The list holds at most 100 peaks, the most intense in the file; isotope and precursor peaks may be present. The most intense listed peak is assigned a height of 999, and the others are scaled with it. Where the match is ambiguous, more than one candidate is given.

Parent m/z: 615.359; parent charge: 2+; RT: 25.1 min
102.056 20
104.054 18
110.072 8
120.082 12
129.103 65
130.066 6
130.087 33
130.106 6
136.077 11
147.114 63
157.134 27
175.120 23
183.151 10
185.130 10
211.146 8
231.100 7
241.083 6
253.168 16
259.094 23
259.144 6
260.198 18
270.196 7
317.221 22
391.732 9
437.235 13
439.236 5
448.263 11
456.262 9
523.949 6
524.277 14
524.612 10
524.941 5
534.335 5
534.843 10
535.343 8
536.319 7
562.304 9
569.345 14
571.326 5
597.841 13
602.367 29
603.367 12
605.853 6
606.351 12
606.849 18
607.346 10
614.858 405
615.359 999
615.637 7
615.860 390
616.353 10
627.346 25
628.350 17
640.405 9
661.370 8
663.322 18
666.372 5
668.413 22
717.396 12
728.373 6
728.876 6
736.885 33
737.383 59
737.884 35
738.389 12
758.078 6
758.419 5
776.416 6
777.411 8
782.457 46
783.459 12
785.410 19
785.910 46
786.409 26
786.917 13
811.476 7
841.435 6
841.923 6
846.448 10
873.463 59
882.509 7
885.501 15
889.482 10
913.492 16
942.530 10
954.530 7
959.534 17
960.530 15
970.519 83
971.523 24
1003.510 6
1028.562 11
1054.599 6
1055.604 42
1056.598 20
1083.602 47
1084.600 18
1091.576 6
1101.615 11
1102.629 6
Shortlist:
- AIRDIVNMGLK (0.99)
Mods: none | Theoretical neutral mass: 1228.6962 Da | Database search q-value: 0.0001 | Measured neutral mass: 1228.703 Da | Order taken from the database: A1-I2
Marked peaks:
imm(M): 104.054
y1-H2O: 129.103
y1-NH3: 130.087
y1-H2O isotope: 130.106
y1: 147.114
a2: 157.134
b2: 185.130
y2: 260.198
y3: 317.221
b7++: 391.732
b4-NH3: 439.236
y4: 448.263
b4: 456.262
y5: 562.304
b5: 569.345
y10-NH3++: 571.326
parent-H2O++: 606.351
parent-NH3++: 606.849
parent-NH3++ isotope: 607.346
parent++: 615.359
parent++ isotope: 615.860
y6: 661.370
b6: 668.413
b7: 782.457
b7 isotope: 783.459
a8: 885.501
y8: 889.482
b8: 913.492
a9: 942.530
b9: 970.519
b9 isotope: 971.523
y9-NH3: 1028.562
a10: 1055.604
b10: 1083.602
b10 isotope: 1084.600
Probable co-eluting peptide: LRIEDALAATR (2+, m/z 614.86): y1 175.120, b2 270.196, y6 602.367, b5 627.346, y7 717.396, b7 811.476, b8 882.509, b10 1054.599

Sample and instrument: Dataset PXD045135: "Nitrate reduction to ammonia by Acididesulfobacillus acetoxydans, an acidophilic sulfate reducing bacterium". The sample material stems from Acididesulfobacillus acetoxydans. Sample details: strain: DSM 29876; material: cells; medium: anoxic basal medium with glycerol and yeast extract; time: mid-exponential phase; treatment: sulfate as electron acceptor (20 mM sulfate). The digesting enzyme was trypsin. These are HCD spectra acquired on Orbitrap Exploris 480.